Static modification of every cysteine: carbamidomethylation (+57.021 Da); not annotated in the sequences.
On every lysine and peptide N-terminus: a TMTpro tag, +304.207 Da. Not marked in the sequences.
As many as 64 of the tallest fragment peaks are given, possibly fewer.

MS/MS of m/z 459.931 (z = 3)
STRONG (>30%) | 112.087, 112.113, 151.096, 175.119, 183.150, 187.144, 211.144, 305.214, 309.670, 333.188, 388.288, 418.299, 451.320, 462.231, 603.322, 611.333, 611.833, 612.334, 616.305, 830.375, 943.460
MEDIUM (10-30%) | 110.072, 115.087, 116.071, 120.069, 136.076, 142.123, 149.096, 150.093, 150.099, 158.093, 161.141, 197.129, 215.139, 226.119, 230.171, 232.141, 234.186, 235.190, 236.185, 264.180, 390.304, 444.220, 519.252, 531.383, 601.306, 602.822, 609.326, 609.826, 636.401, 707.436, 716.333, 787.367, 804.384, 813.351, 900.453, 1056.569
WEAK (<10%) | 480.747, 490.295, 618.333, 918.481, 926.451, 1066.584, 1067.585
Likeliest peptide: IINDRETGR
Estimated probability: 0.99
Modified residues: only the fixed ones
Calculated monoisotopic mass: 1376.7697 Da
Measured neutral mass: 1376.771 Da
Marked peaks:
y1	175.119
cleaved tag	305.214
b1	418.299
y8-NH3	943.460
y5++	309.670
y3	333.188
y7-NH3	830.375
y4	462.231
Imm-R-NH3	112.087
y1-NH3	158.093
y5-NH3	601.306
a1	390.304
y4-H2O	444.220
y2	232.141
y6-NH3	716.333
b2	531.383
y8++	480.747
y5	618.333

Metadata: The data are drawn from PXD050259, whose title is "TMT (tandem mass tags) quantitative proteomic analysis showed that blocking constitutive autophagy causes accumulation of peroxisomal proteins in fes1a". The sample was sourced from Arabidopsis thaliana. Sample conditions: material: seedlings; medium: MS solid medium. The proteins underwent trypsin digestion. Instrument: Q Exactive HF (fragmentation by HCD).